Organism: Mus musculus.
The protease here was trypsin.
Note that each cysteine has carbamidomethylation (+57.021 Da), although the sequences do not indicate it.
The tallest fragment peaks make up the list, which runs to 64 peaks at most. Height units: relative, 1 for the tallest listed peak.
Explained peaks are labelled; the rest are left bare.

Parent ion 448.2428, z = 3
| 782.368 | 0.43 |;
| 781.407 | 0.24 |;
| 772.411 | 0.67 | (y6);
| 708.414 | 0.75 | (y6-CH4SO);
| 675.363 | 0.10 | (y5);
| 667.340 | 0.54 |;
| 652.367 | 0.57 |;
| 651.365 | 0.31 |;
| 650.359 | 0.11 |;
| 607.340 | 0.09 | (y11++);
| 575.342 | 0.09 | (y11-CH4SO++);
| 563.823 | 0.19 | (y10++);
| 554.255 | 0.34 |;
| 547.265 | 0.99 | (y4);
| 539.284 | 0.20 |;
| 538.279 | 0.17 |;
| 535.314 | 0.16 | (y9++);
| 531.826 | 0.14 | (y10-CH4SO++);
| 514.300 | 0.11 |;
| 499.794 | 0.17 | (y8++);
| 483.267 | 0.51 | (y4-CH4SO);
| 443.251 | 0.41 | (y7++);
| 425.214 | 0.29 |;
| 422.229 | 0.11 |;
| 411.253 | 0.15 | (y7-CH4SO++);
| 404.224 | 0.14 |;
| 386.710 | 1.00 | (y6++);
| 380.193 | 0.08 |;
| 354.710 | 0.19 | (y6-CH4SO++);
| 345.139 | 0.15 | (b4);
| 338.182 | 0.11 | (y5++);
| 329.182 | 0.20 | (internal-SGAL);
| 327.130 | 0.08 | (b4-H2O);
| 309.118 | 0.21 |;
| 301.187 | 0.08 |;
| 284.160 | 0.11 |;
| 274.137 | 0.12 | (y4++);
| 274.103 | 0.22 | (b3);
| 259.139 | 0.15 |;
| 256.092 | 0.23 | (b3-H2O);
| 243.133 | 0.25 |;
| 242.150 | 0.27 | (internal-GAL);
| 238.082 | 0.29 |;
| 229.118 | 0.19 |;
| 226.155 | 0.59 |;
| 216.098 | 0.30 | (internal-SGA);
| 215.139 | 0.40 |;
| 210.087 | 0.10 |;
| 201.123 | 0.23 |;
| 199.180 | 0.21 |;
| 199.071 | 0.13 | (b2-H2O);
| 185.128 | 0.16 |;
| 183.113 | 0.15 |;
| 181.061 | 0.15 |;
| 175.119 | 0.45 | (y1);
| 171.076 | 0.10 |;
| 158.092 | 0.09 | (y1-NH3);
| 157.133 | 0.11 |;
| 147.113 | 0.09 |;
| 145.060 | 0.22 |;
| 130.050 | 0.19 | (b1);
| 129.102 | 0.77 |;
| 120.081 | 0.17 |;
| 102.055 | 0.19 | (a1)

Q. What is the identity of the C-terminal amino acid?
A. That is arginine (R).

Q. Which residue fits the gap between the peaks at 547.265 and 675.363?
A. The residue mass of lysine (K) is 128.095, which matches the gap of 128.098.

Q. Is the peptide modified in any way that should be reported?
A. Yes. Modification entry: acetylation on the N-terminus and oxidation on M11.

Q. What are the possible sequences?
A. (ac)-SSGALLPKPQM(ox)R
Match confidence: 0.99

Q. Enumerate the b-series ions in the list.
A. b1, b3 and b4.